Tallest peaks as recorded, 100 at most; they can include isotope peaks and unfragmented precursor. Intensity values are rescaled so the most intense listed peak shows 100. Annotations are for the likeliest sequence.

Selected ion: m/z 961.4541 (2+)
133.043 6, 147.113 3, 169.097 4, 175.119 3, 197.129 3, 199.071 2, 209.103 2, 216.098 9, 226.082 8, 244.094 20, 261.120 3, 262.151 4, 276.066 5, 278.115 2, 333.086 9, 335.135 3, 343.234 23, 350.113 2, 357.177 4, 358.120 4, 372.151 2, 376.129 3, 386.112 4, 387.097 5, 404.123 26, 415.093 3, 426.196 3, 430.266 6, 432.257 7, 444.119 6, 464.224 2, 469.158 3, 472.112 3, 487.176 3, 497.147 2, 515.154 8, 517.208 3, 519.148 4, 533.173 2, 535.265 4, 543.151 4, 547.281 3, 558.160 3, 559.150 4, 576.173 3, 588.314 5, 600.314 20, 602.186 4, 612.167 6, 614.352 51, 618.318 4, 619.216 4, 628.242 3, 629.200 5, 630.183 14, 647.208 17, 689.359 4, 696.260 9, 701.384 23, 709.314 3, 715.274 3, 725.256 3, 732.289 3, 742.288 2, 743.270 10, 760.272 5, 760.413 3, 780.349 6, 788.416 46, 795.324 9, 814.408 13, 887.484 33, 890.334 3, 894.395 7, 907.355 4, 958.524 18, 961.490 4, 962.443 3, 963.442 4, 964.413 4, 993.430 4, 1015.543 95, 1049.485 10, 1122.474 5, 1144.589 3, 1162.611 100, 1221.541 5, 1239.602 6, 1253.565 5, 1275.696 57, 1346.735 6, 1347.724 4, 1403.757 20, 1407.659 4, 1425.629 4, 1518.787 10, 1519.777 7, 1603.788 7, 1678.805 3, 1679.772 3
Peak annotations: 133.043 is imm. C(cam); 147.113 is y1; 197.129 is internal-PV; 216.098 is a2; 226.082 is b2-H2O; 244.094 is b2; 276.066 is internal-C[Carbamidomethyl]D; 333.086 is internal-C[Carbamidomethyl]DG; 343.234 is y3; 357.177 is internal-DGAL; 376.129 is a3; 386.112 is b3-H2O; 387.097 is b3-NH3; 404.123 is b3; 430.266 is y4; 519.148 is b4; 558.160 is b5-H2O; 559.150 is b5-NH3; 576.173 is b5; 614.352 is y6; 619.216 is a6; 629.200 is b6-H2O; 630.183 is b6-NH3; 647.208 is b6; 701.384 is y7; 742.288 is b7-H2O; 743.270 is b7-NH3; 788.416 is y8; 887.484 is y9; 890.334 is b8-NH3; 907.355 is b8; 958.524 is y10; 1015.543 is y11; 1162.611 is y12; 1275.696 is y13; 1346.735 is y14; 1403.757 is y15; 1518.787 is y16; 1678.805 is y17
Peptide: NEC[Carbamidomethyl]DGALFGAVSSPSSPVK
Est. probability: 0.99
Mods: carbamidomethylation on C3
Molecular formula: C81H128N22O30S
Theoretical neutral mass: 1920.8887 Da
Share of listed intensity explained: 71%
Backbone bonds with an ion: 15 of 18
From protein: homoisocitrate dehydrogenase (BJF96_g1131, A0A2J8D203)
Position in protein: 68-86
Measured neutral mass: 1920.894 Da
Order not shown by the fragments: N1-E2, P14-S15, P17-V18

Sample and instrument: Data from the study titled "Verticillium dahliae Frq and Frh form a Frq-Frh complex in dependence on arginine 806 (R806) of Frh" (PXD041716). Source organism: Verticillium dahliae JR2. The sample: strain: JR2; material: mycelium; medium: simulated xylem medium; time: 2 days; extract: GFP pull-down eluate. The protease used was trypsin. Instrument used: Q Exactive HF. Fragment peaks have been charge-reduced to 1+ wherever their charge could be determined.